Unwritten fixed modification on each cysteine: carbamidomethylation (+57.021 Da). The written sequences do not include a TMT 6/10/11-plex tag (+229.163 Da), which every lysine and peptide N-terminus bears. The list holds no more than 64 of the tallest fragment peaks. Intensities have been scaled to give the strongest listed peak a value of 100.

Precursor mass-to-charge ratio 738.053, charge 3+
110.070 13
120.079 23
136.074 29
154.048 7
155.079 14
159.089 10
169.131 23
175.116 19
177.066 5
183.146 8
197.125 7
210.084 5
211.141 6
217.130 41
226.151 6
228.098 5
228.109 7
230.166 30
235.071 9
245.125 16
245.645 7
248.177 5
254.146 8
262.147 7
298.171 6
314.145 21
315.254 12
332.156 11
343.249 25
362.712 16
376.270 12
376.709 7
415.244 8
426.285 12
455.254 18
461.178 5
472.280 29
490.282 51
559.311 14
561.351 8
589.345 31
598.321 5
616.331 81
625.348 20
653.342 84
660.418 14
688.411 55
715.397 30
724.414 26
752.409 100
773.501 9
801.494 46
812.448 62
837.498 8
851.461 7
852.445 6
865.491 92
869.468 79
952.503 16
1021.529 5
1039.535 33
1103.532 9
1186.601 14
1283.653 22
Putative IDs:
  IM(+15.99)YVLPFSM(+15.99)GPVGSPLSR, 99%
Mods: oxidation on M2 and oxidation on M9
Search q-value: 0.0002
Protein: Phosphoenolpyruvate carboxykinase [GTP], mitochondrial (Pck2, Q8BH04)
Position in protein: 156-173
Residues the ladder does not order: P6-F7, S8-M9, P15-L16
Peak assignments:
110.070 13 none
120.079 23 F immonium
136.074 29 Y immonium
154.048 7 none
155.079 14 int(GP)
159.089 10 none
169.131 23 int(PV-CO)
175.116 19 y1
177.066 5 none
183.146 8 int(LP-CO)
197.125 7 int(PV)
210.084 5 none
211.141 6 int(LP)
217.130 41 int(PF-CO)
226.151 6 none
228.098 5 none
228.109 7 none
230.166 30 intact tag
235.071 9 int(SM(+15.99))
245.125 16 int(PF)
245.645 7 none
248.177 5 none
254.146 8 int(GPV)
262.147 7 y2
298.171 6 int(SPL)
314.145 21 int(PFS-H2O)
315.254 12 a1
332.156 11 int(PFS)
343.249 25 b1
362.712 16 none
376.270 12 none
376.709 7 none
415.244 8 none
426.285 12 b2-CH4SO
455.254 18 y4-NH3
461.178 5 none
472.280 29 y4
490.282 51 b2
559.311 14 y5
561.351 8 none
589.345 31 b3-CH4SO
598.321 5 y6-H2O
616.331 81 y6
625.348 20 a3
653.342 84 b3
660.418 14 none
688.411 55 b4-CH4SO
715.397 30 y7
724.414 26 a4
752.409 100 b4
773.501 9 none
801.494 46 b5-CH4SO
812.448 62 y8
837.498 8 a5
851.461 7 y9-H2O
852.445 6 y9-NH3
865.491 92 b5
869.468 79 y9
952.503 16 y10-CH4SO
1021.529 5 none
1039.535 33 y11-CH4SO
1103.532 9 y11
1186.601 14 y12-CH4SO
1283.653 22 y13-CH4SO

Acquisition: organism=Mus musculus. Sample details: run type: fraction series; material: striatum; mixed conditions: vehicle + L-dopa and sitagliptin + L-dopa; fraction: fraction 11. The peptides come from proteins digested with trypsin. Fragmentation by HCD; spectra measured on Orbitrap Exploris 240.